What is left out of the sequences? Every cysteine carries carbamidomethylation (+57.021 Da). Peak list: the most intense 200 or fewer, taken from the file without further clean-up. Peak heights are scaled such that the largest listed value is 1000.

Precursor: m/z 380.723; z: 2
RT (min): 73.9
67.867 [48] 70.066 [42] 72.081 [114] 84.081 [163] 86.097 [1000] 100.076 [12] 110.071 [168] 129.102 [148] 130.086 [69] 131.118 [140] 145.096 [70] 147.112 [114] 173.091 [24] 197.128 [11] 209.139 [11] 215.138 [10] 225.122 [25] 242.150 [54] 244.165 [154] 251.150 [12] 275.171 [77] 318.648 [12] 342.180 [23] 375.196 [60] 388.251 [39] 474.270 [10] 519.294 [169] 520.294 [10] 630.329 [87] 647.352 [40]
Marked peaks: 147.112 is y(1)+, 275.171 is y(3)+, 388.251 is y(4)+, 519.294 is y(5)+, 647.352 is y(6)+, 242.150 is b(2)+, 129.102 is y(1)-H2O+, 130.086 is y(1)-NH3+, 630.329 is y(6)-NH3+, 225.122 is b(2)-NH3+, 84.081 is imm K-NH3, 86.097 is imm L/I, 520.294 is y(5)+ iso1
Top candidate: LQMLGAK
Assignment confidence: near certain
Formula: C33H61N9O9S | Theoretical neutral mass: 759.4313 Da | Matched intensity: 68% | Bonds covered: 5 of 6 | From protein: UDP-N-acetylglucosamine 1-carboxyvinyltransferase (murA, Q88P88) | Protein positions: 409-415

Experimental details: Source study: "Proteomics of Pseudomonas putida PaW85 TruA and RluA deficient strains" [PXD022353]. The sample derives from Pseudomonas putida KT2440. Sample details: strain: PaW85 (KT2440 isogenic); material: whole cells; genotype: truA deletion; medium: M9 glucose + casamino acids; time: mid-log phase. Protease for the digest: trypsin. The spectra were recorded on LTQ Orbitrap XL.